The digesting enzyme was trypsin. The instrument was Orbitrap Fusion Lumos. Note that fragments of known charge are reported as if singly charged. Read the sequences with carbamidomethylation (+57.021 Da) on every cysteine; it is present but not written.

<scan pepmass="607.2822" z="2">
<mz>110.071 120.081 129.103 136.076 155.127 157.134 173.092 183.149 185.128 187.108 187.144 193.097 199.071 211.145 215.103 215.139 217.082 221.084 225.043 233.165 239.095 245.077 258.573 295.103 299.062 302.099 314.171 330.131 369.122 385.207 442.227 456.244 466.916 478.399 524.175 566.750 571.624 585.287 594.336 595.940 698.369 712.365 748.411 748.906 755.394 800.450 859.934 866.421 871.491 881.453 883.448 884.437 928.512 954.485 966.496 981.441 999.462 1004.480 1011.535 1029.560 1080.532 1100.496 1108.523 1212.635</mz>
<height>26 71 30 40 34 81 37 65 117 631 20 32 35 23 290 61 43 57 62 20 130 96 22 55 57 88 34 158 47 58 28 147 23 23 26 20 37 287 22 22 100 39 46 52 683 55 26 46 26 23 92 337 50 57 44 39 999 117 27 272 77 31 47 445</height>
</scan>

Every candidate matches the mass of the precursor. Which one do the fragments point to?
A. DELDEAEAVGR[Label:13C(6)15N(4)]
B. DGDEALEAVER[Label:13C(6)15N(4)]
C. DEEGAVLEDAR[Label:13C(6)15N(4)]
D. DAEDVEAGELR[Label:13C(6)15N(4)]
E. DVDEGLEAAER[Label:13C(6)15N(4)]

Selected: E, DVDEGLEAAER[Label:13C(6)15N(4)].

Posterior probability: 0.99
Fragment assignments: y1 at 185.128; a2 at 187.108; b2 at 215.103; internal DE-CO at 217.082; internal DE at 245.077; internal DEG at 302.099; y2 at 314.171; b3 at 330.131; y3 at 385.207; y4 at 456.244; y5 at 585.287; y6 at 698.369; y7 at 755.394; y8-H2O at 866.421; y8 at 884.437; y9 at 999.462